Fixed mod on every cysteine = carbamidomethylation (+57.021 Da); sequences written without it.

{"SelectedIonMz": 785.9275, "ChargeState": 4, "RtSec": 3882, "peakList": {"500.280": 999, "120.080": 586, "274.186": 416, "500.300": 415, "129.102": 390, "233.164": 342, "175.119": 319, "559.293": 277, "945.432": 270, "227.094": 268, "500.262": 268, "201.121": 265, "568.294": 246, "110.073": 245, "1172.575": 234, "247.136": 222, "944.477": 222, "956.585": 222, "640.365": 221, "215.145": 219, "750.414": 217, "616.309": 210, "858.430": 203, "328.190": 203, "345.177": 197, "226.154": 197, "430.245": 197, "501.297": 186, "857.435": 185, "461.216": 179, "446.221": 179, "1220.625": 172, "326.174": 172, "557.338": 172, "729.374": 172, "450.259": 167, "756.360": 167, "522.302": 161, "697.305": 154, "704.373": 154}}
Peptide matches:
1) TKDVLTITLTPKVTCVVVDISQNDPEVR 60%
Measured neutral mass: 3139.681 Da
Marked peaks:
- y1, 175.12
- y2, 274.19
- b3, 345.18
- y4, 500.28
- b5, 557.34
- b6-18, 640.37
- y10, 1172.58

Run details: The sample was taken from Mus musculus. Sample conditions: material: testis; genotype: pAcr-EGFP transgenic; extract: anti-GFP immunoprecipitation. Cleavage enzyme: trypsin. Acquisition was done on TripleTOF 5600.